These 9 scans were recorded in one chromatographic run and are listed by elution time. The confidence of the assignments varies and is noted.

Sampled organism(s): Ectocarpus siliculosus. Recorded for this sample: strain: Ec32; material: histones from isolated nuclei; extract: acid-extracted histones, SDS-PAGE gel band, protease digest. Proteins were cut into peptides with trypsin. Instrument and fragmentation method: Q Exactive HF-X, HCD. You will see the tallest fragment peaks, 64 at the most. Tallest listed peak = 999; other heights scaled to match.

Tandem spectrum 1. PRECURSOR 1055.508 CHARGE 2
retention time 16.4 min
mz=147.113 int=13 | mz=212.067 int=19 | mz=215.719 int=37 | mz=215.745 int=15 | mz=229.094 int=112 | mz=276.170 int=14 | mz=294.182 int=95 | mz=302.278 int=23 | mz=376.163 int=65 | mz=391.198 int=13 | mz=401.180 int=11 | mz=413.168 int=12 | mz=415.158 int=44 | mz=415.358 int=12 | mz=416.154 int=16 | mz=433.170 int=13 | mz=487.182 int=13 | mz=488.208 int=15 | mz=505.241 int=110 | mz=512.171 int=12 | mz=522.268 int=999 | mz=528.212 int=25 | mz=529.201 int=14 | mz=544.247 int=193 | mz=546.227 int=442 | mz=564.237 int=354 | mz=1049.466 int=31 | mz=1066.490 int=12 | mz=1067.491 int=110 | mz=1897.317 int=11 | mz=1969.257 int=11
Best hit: unidentified
Measured neutral mass: 2109.001 Da

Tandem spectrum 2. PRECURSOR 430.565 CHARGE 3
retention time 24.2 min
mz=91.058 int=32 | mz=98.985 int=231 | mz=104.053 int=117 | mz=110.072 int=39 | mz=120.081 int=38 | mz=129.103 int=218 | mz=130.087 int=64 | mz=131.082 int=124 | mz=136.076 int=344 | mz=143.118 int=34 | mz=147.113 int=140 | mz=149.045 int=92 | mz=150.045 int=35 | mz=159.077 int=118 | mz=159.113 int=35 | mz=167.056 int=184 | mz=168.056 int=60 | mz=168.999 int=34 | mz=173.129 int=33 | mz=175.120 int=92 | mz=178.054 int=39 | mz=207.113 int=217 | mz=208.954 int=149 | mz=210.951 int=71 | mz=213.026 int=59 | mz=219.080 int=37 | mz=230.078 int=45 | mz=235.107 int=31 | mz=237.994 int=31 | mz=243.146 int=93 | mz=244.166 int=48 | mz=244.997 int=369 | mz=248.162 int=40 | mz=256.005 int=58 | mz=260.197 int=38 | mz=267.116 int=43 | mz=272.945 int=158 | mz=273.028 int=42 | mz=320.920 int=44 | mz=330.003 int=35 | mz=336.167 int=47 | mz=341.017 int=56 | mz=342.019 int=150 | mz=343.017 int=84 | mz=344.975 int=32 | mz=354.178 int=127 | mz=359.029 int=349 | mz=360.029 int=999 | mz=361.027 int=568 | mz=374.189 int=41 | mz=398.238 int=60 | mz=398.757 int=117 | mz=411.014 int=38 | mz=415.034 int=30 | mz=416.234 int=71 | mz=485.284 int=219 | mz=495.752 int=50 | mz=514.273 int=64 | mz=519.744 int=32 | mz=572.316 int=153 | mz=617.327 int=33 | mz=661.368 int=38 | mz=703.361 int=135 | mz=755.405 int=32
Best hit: LSVGAASTGDKGAR (long shot); else GAIRSGPRAEM[Oxidation]K picked at isotope +1 (long shot)
Measured neutral mass: 1288.673 Da
Identified fragments for the first candidate: a2 at 173.13, y1 at 175.12, y11(2+) at 495.75

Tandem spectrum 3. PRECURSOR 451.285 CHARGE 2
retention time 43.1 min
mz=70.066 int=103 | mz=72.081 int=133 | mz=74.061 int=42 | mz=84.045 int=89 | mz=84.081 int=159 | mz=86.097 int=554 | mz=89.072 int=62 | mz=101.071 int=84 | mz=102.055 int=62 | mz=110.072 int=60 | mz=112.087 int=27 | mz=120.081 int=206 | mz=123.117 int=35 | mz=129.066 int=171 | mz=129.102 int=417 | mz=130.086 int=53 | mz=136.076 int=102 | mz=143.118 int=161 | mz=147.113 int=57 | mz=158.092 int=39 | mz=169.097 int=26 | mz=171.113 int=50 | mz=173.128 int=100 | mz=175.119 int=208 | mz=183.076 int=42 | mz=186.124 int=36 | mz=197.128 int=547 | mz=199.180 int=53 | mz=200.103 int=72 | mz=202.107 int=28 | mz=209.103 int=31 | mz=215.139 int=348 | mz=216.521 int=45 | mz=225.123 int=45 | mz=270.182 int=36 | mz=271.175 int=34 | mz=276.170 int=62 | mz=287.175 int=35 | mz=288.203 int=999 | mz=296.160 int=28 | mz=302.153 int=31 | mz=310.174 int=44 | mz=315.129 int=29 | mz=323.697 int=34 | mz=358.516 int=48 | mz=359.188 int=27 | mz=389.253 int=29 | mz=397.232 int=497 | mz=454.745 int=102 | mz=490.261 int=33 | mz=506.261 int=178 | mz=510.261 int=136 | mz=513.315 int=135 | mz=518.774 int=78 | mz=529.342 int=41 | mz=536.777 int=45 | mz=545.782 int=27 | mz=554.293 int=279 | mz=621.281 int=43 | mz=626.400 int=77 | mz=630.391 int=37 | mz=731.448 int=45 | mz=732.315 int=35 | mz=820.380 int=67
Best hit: no reliable match
Measured neutral mass: 900.555 Da

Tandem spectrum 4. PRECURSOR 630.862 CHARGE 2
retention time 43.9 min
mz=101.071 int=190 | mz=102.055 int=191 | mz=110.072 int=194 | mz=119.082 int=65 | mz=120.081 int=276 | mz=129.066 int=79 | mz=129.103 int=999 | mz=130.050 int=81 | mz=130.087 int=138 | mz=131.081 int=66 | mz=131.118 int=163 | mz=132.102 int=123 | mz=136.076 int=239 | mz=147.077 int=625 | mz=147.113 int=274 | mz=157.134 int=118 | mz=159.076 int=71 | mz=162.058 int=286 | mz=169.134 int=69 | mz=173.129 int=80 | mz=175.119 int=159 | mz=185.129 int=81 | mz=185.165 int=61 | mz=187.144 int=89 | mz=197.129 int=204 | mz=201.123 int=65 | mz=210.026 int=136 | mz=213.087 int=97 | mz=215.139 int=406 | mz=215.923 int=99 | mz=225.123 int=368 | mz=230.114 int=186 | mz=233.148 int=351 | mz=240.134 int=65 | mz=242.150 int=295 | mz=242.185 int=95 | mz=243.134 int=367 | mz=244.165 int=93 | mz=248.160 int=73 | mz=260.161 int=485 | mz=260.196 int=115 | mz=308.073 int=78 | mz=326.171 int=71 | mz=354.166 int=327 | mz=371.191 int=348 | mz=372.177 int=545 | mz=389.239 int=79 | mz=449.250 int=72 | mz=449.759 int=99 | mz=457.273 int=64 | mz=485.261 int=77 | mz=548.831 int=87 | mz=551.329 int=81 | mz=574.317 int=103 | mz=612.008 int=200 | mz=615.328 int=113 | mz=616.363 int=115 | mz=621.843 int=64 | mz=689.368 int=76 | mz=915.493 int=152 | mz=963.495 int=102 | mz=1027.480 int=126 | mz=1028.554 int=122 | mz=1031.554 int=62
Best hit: LKSQQTTQLTL (very likely)
Bonds covered: 6 of 10; Measured neutral mass: 1259.709 Da
Identified fragments: immonium Q at 101.07, y1 at 132.10, y2-18 at 215.14, y2 at 233.15, b2 at 242.19, b8-18(2+) at 449.25, b4 at 457.27, y10(2+) at 574.32, b8 at 915.49, b9 at 1028.55

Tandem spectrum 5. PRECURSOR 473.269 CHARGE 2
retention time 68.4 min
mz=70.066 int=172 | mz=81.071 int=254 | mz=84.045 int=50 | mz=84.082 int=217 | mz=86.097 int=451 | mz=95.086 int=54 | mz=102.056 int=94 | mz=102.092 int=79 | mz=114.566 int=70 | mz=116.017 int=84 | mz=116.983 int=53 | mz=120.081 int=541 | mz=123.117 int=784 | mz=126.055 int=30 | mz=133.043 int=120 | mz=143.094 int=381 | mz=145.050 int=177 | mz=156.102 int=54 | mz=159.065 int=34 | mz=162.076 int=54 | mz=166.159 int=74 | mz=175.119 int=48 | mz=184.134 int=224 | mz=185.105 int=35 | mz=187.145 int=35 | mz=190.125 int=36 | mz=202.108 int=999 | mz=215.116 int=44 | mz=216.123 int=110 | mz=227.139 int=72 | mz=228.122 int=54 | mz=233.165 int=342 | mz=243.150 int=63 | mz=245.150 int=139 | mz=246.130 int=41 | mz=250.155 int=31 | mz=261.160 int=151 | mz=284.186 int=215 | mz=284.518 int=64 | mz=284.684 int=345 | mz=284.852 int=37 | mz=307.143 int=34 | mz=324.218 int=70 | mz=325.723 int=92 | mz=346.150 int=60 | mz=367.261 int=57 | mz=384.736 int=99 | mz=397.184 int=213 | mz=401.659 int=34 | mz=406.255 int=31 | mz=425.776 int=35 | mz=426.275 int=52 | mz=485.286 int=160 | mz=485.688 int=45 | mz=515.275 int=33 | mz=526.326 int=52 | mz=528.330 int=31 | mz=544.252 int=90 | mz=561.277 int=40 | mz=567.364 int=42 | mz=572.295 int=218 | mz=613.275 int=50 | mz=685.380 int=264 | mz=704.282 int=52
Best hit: FLIGGPWR (toss-up)
Measured neutral mass: 944.523 Da
Identified fragments: immonium P at 70.07, immonium L/I at 86.10, immonium F at 120.08, y1 at 175.12, a2 at 233.17, b2-18 at 243.15, b2 at 261.16, y4 at 515.28, y5 at 572.30, y6 at 685.38

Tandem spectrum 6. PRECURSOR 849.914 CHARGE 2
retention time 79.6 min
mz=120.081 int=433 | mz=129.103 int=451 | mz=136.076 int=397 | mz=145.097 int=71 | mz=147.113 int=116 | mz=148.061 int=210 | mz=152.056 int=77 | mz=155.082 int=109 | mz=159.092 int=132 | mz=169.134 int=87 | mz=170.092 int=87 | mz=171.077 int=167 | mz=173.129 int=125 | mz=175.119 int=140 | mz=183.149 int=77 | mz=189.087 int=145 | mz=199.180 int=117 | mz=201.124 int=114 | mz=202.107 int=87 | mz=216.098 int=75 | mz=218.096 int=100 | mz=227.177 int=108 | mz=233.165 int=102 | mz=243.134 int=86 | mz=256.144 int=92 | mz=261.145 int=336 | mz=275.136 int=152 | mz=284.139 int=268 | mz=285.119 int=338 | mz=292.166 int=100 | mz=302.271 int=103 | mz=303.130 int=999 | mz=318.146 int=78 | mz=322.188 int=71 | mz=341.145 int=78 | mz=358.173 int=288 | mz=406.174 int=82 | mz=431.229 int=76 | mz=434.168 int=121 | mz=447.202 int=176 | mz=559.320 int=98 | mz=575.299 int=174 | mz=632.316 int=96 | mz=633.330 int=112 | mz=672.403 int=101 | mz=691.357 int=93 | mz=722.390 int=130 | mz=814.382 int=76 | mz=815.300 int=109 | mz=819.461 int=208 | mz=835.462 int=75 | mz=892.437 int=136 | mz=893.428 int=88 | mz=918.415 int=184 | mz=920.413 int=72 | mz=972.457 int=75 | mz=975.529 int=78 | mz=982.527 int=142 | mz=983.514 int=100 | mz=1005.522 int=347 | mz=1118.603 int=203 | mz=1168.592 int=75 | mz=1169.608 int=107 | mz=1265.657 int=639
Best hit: unknown
Measured neutral mass: 1697.813 Da

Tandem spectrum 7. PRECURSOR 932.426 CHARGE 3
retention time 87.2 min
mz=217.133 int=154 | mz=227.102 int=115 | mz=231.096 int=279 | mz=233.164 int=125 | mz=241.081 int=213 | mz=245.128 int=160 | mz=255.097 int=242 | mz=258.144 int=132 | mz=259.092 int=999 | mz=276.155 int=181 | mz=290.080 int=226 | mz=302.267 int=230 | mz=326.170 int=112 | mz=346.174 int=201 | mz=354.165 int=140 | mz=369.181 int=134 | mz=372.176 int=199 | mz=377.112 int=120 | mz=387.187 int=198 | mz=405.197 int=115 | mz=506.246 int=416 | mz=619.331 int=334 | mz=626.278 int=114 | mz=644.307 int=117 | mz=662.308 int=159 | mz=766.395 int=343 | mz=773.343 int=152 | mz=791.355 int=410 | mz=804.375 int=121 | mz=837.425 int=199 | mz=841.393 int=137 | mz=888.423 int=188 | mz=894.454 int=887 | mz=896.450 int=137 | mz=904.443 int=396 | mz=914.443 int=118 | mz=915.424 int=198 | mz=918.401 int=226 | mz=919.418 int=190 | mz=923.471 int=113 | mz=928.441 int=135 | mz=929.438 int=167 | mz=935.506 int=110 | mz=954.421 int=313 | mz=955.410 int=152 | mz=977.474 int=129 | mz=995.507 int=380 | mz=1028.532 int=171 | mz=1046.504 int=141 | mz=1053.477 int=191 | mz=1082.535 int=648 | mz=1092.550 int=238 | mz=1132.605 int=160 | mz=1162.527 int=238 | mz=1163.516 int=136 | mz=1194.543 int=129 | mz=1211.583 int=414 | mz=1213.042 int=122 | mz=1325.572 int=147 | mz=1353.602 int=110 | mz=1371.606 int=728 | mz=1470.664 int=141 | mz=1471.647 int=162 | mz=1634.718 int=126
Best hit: no reliable match
Measured neutral mass: 2794.256 Da

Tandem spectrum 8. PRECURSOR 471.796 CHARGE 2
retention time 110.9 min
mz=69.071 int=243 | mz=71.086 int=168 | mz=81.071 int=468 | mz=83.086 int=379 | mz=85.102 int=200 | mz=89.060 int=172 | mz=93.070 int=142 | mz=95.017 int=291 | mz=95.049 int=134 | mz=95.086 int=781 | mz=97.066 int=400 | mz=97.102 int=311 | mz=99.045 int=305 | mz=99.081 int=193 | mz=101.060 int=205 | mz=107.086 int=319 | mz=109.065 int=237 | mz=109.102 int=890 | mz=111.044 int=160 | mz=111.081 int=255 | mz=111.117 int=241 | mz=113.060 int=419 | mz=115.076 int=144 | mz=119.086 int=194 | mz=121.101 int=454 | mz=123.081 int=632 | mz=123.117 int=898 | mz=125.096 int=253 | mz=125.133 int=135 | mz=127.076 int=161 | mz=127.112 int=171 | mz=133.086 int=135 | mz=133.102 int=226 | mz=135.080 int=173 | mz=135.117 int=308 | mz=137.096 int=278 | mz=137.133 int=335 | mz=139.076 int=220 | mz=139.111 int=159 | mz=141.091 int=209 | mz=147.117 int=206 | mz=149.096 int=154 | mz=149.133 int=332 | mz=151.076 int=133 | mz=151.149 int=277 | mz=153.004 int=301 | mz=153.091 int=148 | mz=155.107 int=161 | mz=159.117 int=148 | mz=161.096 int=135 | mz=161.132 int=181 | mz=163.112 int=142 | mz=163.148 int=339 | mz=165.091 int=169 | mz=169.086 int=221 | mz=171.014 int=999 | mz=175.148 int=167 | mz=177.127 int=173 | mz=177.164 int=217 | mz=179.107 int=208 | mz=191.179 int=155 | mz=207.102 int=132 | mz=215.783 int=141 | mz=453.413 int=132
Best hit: none found
Measured neutral mass: 941.577 Da

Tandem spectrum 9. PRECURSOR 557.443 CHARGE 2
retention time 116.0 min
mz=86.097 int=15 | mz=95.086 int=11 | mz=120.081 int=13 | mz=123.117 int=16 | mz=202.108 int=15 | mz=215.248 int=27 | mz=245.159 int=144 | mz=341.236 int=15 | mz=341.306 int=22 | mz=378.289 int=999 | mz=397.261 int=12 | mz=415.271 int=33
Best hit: not identified
Measured neutral mass: 1112.871 Da